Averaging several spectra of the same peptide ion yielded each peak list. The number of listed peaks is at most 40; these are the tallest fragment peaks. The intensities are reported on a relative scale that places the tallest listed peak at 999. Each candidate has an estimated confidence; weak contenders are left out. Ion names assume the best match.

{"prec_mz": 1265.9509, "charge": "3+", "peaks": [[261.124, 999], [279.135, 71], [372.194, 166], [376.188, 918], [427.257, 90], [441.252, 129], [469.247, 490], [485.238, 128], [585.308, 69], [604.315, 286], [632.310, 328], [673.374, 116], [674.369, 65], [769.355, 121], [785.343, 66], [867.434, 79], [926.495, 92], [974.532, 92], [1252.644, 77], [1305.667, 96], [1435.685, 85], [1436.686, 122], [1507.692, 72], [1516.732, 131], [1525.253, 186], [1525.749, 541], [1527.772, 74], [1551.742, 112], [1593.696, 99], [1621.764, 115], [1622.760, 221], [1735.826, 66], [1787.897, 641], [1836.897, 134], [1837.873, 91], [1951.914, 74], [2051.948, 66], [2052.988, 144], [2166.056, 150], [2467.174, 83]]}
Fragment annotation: y5 = 673.374; y11 = 1305.667; y12 +M = 1436.686; y13 +D = 1551.742; y14 +A = 1622.760; y15 +I = 1735.826; y16 +T = 1836.897; y17 +D = 1951.914; y18 +T = 2052.988; y19 +L = 2166.056; y28++ = 1525.253; b9 = 974.532; y28-NH3++ = 1516.732; b31-H2O++ = 1621.764; internal AVNS = 372.194; y5 M+1 = 674.369; y28++ M+1 = 1525.749; y16 M+1 = 1837.873
Possible peptides: {"AFQASNKNIADAVNSVLTDTIADMSQ[Deamidated]DTSIHEFIK": "likely, 70%", "AFQASNKN[Deamidated]IADAVNSVLTDTIADMSQDTSIHEFIK": "unlikely, 10%", "AFQASNKNIADAVN[Deamidated]SVLTDTIADMSQDTSIHEFIK": "unlikely, 10%"}
From protein: Uncharacterized lipoprotein YajG (yajG, P0ADA5)
Species: Escherichia coli

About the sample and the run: The sample derives from Escherichia coli. For these spectra the fragmentation method was HCD.